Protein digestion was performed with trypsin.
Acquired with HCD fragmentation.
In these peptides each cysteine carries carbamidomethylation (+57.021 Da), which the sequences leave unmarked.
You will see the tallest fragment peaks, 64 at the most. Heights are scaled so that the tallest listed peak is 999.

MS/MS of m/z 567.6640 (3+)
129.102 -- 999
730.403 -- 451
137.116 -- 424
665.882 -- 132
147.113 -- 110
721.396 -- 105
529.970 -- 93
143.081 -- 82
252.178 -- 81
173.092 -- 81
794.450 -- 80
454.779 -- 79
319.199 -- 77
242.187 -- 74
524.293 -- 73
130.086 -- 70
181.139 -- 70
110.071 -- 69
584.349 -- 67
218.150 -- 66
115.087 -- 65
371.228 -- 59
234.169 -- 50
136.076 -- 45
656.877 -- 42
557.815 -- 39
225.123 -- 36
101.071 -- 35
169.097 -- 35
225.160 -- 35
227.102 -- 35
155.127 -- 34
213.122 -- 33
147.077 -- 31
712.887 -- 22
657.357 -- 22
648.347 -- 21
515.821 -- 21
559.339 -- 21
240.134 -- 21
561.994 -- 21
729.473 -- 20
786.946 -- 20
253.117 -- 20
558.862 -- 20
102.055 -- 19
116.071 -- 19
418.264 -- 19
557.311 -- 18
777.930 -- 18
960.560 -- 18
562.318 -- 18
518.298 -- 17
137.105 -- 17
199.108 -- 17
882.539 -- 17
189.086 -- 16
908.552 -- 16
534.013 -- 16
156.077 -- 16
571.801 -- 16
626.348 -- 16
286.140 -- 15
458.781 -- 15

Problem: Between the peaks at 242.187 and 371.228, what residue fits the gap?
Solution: Difference 129.041, in line with glutamate (E) (residue mass 129.043).

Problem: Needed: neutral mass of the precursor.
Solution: Mass (neutral) 1699.970 Da, computed as (m/z − 1.00728) × 3.

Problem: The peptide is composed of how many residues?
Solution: 14 residues.

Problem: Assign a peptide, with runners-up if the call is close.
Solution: LKEYHRLQSKVTAK (near certain)

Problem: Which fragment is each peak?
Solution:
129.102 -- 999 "y1-H2O"
730.403 -- 451 "y12++"
137.116 -- 424 "none"
665.882 -- 132 "y11++"
147.113 -- 110 "y1"
721.396 -- 105 "y12-H2O++"
529.970 -- 93 "y13+++"
143.081 -- 82 "none"
252.178 -- 81 "none"
173.092 -- 81 "none"
794.450 -- 80 "y13++"
454.779 -- 79 "none"
319.199 -- 77 "y3"
242.187 -- 74 "b2"
524.293 -- 73 "none"
130.086 -- 70 "y1-NH3"
181.139 -- 70 "none"
110.071 -- 69 "immonium H"
584.349 -- 67 "y10++"
218.150 -- 66 "y2"
115.087 -- 65 "none"
371.228 -- 59 "b3"
234.169 -- 50 "none"
136.076 -- 45 "immonium Y"
656.877 -- 42 "y11-H2O++"
557.815 -- 39 "none"
225.123 -- 36 "none"
101.071 -- 35 "immonium Q"
169.097 -- 35 "none"
225.160 -- 35 "b2-NH3"
227.102 -- 35 "none"
155.127 -- 34 "none"
213.122 -- 33 "none"
147.077 -- 31 "none"
712.887 -- 22 "none"
657.357 -- 22 "none"
648.347 -- 21 "none"
515.821 -- 21 "y9++"
559.339 -- 21 "none"
240.134 -- 21 "none"
561.994 -- 21 "prec-NH3+++"
729.473 -- 20 "none"
786.946 -- 20 "none"
253.117 -- 20 "none"
558.862 -- 20 "none"
102.055 -- 19 "immonium E"
116.071 -- 19 "none"
418.264 -- 19 "y4"
557.311 -- 18 "none"
777.930 -- 18 "b13++"
960.560 -- 18 "none"
562.318 -- 18 "none"
518.298 -- 17 "none"
137.105 -- 17 "none"
199.108 -- 17 "none"
882.539 -- 17 "none"
189.086 -- 16 "none"
908.552 -- 16 "none"
534.013 -- 16 "none"
156.077 -- 16 "none"
571.801 -- 16 "none"
626.348 -- 16 "none"
286.140 -- 15 "none"
458.781 -- 15 "none"